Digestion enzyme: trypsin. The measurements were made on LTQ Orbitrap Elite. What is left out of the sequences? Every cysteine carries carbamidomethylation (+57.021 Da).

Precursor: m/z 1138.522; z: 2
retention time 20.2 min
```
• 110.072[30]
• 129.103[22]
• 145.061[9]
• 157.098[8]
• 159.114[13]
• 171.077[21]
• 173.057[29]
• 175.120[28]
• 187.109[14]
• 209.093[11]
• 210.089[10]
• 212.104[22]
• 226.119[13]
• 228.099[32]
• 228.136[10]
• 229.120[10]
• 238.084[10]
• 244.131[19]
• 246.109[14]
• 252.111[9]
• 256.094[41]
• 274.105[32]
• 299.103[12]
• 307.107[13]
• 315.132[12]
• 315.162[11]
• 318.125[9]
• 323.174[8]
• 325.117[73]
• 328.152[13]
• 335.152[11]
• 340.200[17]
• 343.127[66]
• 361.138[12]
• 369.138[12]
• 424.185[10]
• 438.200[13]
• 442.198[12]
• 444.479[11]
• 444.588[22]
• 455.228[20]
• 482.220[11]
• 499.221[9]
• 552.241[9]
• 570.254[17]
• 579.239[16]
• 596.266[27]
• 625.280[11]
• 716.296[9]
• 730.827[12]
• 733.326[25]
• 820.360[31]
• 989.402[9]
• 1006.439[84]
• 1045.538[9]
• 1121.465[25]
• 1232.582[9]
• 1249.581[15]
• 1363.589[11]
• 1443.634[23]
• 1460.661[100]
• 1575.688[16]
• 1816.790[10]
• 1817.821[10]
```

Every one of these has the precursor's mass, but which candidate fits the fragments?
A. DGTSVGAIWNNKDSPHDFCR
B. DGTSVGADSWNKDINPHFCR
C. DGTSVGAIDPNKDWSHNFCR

Option C.

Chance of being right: 99%
Ion assignments:
mz,ion
175.120,y(1)
335.152,y(2)
482.220,y(3)
596.266,y(4)
733.326,y(5)
820.360,y(6)
1006.439,y(7)
1121.465,y(8)
1460.661,y(11)
730.827,y(11)^2
1575.688,y(12)
173.057,b(2)
274.105,b(3)
361.138,b(4)
318.125,y(2)-NH3
579.239,y(4)-NH3
716.296,y(5)-NH3
989.402,y(7)-NH3
1443.634,y(11)-NH3
256.094,b(3)-H2O
343.127,b(4)-H2O
442.198,b(5)-H2O
499.221,b(6)-H2O
570.254,b(7)-H2O
145.061,a(2)
246.109,a(3)
129.103,VG-CO internal
157.098,VG internal
159.114,SV-CO internal
187.109,SV internal
212.104,PN internal
228.136,VGA internal
229.120,ID internal
244.131,KD internal
252.111,HN internal
340.200,PNK internal
455.228,DPNK internal
110.072,Imm-H